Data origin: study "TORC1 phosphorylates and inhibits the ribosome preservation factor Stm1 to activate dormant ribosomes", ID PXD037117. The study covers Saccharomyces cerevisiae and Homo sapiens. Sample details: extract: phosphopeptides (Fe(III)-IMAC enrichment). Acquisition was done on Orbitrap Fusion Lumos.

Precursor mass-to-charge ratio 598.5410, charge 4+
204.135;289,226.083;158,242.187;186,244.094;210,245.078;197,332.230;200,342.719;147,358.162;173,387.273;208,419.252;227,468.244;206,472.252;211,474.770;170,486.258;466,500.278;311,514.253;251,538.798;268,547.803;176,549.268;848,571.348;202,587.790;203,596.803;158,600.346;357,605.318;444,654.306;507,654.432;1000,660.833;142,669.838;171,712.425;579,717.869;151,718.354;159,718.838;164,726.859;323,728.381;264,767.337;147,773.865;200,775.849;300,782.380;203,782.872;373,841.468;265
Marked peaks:
m/z 204.135: y2+
m/z 332.230: y3+
m/z 654.432: y6+
m/z 468.244: y8++
m/z 654.306: y11++
m/z 775.849: y13++
m/z 242.187: b2+
m/z 486.258: b4+
m/z 712.425: b6+
m/z 841.468: b7+
m/z 419.252: y8-H3PO4++
m/z 547.803: y10-H3PO4++
m/z 587.790: y10-H2O++
m/z 605.318: y11-H3PO4++
m/z 669.838: y12-H3PO4++
m/z 726.859: y13-H3PO4++
m/z 767.337: y13-NH3++
m/z 226.083: int. EN-H2O
m/z 244.094: int. EN
m/z 245.078: int. ED
m/z 358.162: int. EDI
Best candidate: LKEDILENEDEQNS[Phospho]PPKKGK, 0.99
Cleavages seen: 9 of 19; Residues the ladder does not order: L1-K2, E3-D4, N8-E9, D10-Q12, N13-S14, P15-K17, G19-K20